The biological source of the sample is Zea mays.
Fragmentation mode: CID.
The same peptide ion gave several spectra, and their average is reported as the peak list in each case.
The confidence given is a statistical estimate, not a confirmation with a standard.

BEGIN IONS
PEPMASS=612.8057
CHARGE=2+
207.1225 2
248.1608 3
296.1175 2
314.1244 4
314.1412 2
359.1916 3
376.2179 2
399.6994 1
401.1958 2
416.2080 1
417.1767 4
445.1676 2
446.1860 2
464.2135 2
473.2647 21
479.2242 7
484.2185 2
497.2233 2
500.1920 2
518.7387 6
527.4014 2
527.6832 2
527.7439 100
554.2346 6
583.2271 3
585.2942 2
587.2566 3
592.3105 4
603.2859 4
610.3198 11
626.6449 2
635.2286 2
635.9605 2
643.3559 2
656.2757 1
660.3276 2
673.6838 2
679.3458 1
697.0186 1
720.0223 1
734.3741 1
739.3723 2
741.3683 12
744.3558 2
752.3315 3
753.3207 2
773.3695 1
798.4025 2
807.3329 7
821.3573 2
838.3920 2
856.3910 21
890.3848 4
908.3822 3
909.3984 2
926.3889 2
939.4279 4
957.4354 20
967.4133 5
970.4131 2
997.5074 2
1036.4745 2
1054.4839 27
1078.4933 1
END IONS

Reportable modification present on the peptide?
Nope.

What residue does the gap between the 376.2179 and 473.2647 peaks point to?
The separation is 97.0468, consistent with proline (P) at residue mass 97.0528.

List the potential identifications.
GIPTDMHPQTK - 0.99

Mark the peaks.
mz,ion
248.1608,y2
359.1916,y3-NH3
376.2179,y3
445.1676,int. PTDM
464.2135,int. HPQT
473.2647,y4
479.2242,y8++
518.7387,y9-H2O++
527.7439,y9++
592.3105,y5-H2O
610.3198,y5
741.3683,y6
752.3315,b7
838.3920,y7-H2O
856.3910,y7
939.4279,y8-H2O
957.4354,y8
1036.4745,y9-H2O
1054.4839,y9
1078.4933,b10

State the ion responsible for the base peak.
Peak at m/z 527.7439, assigned y9++: the last 9 residues (PTDMHPQTK), charge 2+.